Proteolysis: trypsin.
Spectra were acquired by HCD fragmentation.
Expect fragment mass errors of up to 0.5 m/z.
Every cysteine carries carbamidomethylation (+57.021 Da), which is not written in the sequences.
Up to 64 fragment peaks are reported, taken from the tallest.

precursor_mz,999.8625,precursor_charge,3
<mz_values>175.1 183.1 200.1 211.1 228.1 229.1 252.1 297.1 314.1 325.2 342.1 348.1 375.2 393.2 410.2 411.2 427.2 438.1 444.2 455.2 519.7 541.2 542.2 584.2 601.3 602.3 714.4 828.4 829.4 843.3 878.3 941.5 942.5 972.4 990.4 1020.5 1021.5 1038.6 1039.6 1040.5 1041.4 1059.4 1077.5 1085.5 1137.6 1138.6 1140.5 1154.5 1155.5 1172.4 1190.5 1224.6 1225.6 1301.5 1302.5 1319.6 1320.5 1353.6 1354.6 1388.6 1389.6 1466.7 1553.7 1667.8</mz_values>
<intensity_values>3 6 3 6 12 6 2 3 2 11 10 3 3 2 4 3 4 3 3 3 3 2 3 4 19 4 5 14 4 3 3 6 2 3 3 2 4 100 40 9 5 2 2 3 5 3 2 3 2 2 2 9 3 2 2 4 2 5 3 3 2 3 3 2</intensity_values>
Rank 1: LNNLSFLYLDHNSLESVPLNLPESLR
Reliability: 0.99
PTMs: none
Calculated mass: 2996.5607 Da
Error: +1.6 ppm
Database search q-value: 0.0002
Fragment assignments: 175.1 is y1+, 375.2 is y3+, 601.3 is y5+, 714.4 is y6+, 828.4 is y7+, 941.5 is y8+, 1038.6 is y9+, 519.7 is y9++, 1137.6 is y10+, 1224.6 is y11+, 1353.6 is y12+, 1466.7 is y13+, 1553.7 is y14+, 1667.8 is y15+, 228.1 is b2+, 342.1 is b3+, 455.2 is b4+, 542.2 is b5+, 1085.5 is b19++, 584.2 is y5-NH3+, 1021.5 is y9-NH3+, 211.1 is b2-NH3+, 325.2 is b3-NH3+, 438.1 is b4-NH3+, 200.1 is a2+, 314.1 is a3+, 427.2 is a4+, 602.3 is y5+ iso1, 829.4 is y7+ iso1, 942.5 is y8+ iso1, 1039.6 is y9+ iso1, 1138.6 is y10+ iso1, 1225.6 is y11+ iso1, 1354.6 is y12+ iso1